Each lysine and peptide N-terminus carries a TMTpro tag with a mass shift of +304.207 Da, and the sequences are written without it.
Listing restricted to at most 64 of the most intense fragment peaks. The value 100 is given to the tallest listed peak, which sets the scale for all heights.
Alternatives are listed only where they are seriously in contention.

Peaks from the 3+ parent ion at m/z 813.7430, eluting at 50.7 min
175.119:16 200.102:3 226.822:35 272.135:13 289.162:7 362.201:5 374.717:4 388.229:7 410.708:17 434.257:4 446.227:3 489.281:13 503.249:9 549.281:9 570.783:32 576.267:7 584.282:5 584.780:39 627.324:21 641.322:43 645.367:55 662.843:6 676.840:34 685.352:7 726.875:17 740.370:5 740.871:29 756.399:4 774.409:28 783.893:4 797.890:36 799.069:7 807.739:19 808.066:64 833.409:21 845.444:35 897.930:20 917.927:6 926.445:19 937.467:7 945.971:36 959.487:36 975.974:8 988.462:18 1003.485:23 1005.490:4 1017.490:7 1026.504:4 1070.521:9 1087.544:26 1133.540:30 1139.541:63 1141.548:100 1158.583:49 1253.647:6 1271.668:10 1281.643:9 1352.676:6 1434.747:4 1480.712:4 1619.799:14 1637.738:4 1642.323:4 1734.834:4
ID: EDRDANYIAQNAEGVTVNR
Probability correct: 99%
Other candidates: none
PTMs: only the fixed ones; Molecular formula: C95[13C]7H164N30[15N]2O37; Precursor error: -1.6 ppm; Intensity explained: 79%; Cleavages seen: 18 of 18; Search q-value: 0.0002; Neutral mass: 2438.207 Da
Fragment matches: 175.119: y1; 200.102: int. AQ; 272.135: y2-NH3; 289.162: y2; 388.229: y3; 410.708: b4++; 434.257: b1; 446.227: b5++; 489.281: y4; 503.249: b6++; 549.281: b2; 576.267: b7-NH3++; 584.780: b7++; 641.322: b8++; 645.367: y6; 676.840: b9++; 740.871: b10++; 756.399: y7-H2O; 774.409: y7; 797.890: b11++; 807.739: precursor-H2O+++; 808.066: precursor-NH3+++; 833.409: b12++; 845.444: y8; 897.930: b13++; 917.927: b14-NH3++; 926.445: b14++; 937.467: y17-NH3++; 945.971: y17++; 959.487: y9; 975.974: b15++; 988.462: b6-NH3; 1003.485: y18++; 1005.490: b6; 1017.490: b16-H2O++; 1026.504: b16++; 1070.521: y10-NH3; 1087.544: y10; 1141.548: y11-NH3; 1158.583: y11; 1253.647: y12-H2O; 1271.668: y12; 1281.643: b8; 1352.676: b9; 1619.799: y15; 1734.834: y16

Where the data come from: Enzymatic digestion was performed using trypsin. Data acquired on Orbitrap Fusion Lumos.